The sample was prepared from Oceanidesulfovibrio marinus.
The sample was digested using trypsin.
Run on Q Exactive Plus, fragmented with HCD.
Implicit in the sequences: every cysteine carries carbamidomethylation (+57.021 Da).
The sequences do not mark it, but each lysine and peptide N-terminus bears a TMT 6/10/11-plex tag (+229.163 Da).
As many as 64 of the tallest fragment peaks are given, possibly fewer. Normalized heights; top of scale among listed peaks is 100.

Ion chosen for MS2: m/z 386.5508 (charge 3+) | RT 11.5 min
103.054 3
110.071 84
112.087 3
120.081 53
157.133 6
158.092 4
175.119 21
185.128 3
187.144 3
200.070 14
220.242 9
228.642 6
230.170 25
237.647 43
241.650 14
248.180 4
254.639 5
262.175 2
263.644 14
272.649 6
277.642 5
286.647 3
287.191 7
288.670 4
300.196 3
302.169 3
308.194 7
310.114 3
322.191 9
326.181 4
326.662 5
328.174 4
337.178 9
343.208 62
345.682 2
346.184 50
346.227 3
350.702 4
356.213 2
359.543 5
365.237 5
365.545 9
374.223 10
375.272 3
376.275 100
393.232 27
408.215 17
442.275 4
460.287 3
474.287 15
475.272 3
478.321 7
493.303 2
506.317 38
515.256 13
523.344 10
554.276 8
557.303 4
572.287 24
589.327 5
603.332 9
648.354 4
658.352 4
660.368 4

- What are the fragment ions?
  y1	175.119
y3	343.208
y5	515.256
y6++	326.662
b1	393.232
b2	506.317
b3++	322.191
b4++	350.702
b5++	408.215
y1-NH3	158.092
y3-NH3	326.181
a1	365.237
a2	478.321
internal-HGD	310.114
immonium H	110.071
immonium R-NH3	112.087
cleaved tag	230.170

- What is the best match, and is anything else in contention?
    YLHGDPAR (90%)

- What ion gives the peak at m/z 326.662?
  The ion at m/z 326.662 is y6++, corresponding to the last 6 residues (HGDPAR), charge 2+.

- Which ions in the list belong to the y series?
  y1, y3, y5 and y6.

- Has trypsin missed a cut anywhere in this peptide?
  There are none.

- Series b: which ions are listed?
  b1, b2, b3, b4 and b5.